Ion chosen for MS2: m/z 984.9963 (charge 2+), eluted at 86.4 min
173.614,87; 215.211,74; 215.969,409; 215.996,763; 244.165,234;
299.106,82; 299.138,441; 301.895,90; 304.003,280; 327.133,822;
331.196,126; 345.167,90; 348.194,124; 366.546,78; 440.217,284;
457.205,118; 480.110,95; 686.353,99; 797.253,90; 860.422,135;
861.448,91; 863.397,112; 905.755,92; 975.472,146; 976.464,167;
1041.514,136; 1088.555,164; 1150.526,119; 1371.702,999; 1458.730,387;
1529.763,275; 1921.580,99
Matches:
- YYIASPSVLDITAEDPSK: 90%
Elemental formula: C89H137N19O31
Intensity explained: 57%
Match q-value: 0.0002
Protein: Histone acetyltransferase type B catalytic subunit (HAT1, A0A3S5ZPM2)
Protein positions: 292-309
Species: Bos taurus
Precursor neutral mass: 1967.978 Da
Peak labels: 331.196: y3 +PSK, 860.422: y8, 975.472: y9 +D, 1088.555: y10 +L, 1371.702: y13 +PSV, 686.353: y13^2+, 1458.730: y14 +S, 1529.763: y15 +A, 327.133: b2 +YY, 440.217: b3 +I, 299.138: a2, 976.464: prec-17^2+, 348.194: internal-YIA

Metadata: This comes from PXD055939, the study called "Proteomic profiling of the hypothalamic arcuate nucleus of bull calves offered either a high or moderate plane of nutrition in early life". This one is from Bos taurus. Conditions of this sample: material: hypothalamic arcuate nucleus. Cleaved with trypsin. Acquisition details: instrument Q Exactive HF, fragmentation HCD.